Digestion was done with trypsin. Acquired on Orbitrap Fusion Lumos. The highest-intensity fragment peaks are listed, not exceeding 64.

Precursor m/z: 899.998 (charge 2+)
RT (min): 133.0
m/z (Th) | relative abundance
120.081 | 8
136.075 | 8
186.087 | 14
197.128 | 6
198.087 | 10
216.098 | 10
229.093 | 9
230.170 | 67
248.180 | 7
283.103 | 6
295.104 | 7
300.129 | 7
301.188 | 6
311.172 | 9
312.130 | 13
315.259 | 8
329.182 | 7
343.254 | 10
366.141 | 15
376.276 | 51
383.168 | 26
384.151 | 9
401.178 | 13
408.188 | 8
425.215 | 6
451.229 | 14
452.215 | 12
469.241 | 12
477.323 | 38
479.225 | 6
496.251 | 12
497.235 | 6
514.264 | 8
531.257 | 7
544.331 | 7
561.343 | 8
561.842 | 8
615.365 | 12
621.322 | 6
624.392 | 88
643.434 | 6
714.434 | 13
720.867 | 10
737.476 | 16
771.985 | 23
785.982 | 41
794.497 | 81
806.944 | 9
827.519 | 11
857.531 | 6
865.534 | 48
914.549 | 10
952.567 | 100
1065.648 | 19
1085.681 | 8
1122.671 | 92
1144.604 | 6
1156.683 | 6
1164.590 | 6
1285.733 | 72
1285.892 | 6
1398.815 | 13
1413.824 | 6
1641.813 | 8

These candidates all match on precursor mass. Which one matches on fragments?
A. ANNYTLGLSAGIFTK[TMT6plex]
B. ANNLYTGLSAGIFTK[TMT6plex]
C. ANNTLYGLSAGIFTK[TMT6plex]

C, peptide ANNTLYGLSAGIFTK[TMT6plex]. Matches (b and y ions) = 12 for A, 12 for B and 16 for C.

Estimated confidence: almost certain
Interpreted peaks: immonium F at 120.081 | immonium Y at 136.075 | b2 at 186.087 | NT-H2O internal at 198.087 | NT internal at 216.098 | NN internal at 229.093 | intact tag at 230.170 | b3-NH3 at 283.103 | b3 at 300.129 | NTL-H2O internal at 311.172 | NTL internal at 329.182 | y1 at 376.276 | b4-H2O at 383.168 | b4-NH3 at 384.151 | b4 at 401.178 | y2 at 477.323 | b5-H2O at 496.251 | b5-NH3 at 497.235 | b5 at 514.264 | y9^2 at 561.842 | y3 at 624.392 | y4 at 737.476 | y5 at 794.497 | y6 at 865.534 | y7 at 952.567 | y8 at 1065.648 | y9 at 1122.671 | y10 at 1285.733 | y11 at 1398.815